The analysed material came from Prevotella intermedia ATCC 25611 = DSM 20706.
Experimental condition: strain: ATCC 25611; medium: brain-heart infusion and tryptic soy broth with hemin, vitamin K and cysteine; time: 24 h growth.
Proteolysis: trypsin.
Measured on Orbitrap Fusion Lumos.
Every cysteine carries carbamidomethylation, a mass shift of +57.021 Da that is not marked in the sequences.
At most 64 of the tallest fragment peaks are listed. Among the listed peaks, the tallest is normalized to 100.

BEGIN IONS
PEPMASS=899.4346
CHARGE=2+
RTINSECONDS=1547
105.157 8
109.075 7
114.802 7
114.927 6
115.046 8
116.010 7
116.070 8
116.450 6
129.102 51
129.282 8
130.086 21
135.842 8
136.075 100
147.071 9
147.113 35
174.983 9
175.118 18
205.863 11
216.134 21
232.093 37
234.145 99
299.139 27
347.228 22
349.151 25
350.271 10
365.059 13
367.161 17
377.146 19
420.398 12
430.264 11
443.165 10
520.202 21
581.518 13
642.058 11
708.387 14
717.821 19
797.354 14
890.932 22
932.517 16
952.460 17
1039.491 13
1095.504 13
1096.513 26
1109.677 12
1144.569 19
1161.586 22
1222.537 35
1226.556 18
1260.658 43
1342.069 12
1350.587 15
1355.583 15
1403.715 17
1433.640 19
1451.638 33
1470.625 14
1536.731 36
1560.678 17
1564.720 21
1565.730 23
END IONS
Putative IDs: {"SGSYEVNERAEQTLSK": "99%"}
Chemical formula: C74H120N22O30
Precursor mass error: +0.3 ppm
Matched intensity: 52%
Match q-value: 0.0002
Taxon: Prevotella intermedia
Order taken from the database: S1-S3, E5-E8, R9-E11
Labelled peaks: 136.075 is immonium Y | 234.145 is y2 | 129.102 is y1-H2O | 232.093 is b3 | 1536.731 is a14 | 147.113 is y1 | 1222.537 is b11 | 1451.638 is b13 | 1565.730 is b14+i | 347.228 is y3 | 216.134 is y2-H2O | 130.086 is y1-NH3 | 1564.720 is b14 | 1433.640 is b13-H2O | 377.146 is b4-H2O | 1403.715 is y12 | 932.517 is y8 | 1350.587 is b12 | 430.264 is y4-H2O